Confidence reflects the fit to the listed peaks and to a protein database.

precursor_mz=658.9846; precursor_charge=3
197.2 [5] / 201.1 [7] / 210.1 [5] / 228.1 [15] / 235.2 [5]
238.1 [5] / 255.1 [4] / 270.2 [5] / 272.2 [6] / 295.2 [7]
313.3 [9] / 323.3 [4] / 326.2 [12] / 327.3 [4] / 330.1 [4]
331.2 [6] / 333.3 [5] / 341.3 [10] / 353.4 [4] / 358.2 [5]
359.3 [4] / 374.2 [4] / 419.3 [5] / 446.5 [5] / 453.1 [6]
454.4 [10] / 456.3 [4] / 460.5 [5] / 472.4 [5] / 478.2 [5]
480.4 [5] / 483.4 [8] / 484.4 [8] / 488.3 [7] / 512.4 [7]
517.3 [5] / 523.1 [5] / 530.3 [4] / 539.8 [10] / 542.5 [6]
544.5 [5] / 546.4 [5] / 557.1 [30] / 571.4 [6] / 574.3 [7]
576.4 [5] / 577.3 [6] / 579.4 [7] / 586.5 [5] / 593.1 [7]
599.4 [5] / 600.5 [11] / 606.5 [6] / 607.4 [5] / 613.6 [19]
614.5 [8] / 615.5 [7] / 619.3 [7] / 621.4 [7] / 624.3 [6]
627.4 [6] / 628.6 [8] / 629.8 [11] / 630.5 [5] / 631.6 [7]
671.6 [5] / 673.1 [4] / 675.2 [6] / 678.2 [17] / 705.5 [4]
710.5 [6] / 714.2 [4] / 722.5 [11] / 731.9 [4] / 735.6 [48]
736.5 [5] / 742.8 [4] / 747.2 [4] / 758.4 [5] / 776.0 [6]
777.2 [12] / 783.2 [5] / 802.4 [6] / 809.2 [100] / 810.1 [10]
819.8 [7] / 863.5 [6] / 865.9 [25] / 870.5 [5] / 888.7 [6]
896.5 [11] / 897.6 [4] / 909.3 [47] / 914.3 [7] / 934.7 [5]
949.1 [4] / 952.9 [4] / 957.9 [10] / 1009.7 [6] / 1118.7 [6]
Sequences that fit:
  ASSIM[+15.9949]DELFQDRFFPR [very high, 99%]
PTMs: oxidation on M5 | Elemental formula: C88H131N23O27S | Bond coverage: 10 of 15 | Observed mass: 1973.932 Da | Stretches of unproven order: A1-S2, Q10-D11, R12-F14, P15-R16
Fragment ions:
  228.1 b3-H2O
  272.2 y2
  341.3 b4-H2O
  483.4 y7²⁺
  539.8 y12³⁺
  557.1 y8²⁺
  613.6 y9²⁺
  621.4 b6
  678.2 y10²⁺
  722.5 y5
  735.6 y11²⁺
  809.2 y12²⁺
  863.5 b8
  865.9 y13²⁺
  909.3 y14²⁺

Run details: The biological source of the sample is Ovis aries. The study examines how chronic oral bisphenol S exposure (0 or 50 µg/kg/day) affects the granulosa cell proteome of ewes on restricted or well-fed diets, in a 2x2 design with 4 pooled biological replicates per group. Conditions of this sample: strain: Ile-de-France; material: granulosa cells from preovulatory follicles; fraction: gel band 3. The protease used was trypsin. The spectra were recorded on LTQ Orbitrap Velos. The fragment scans are low resolution (about ±0.5 m/z).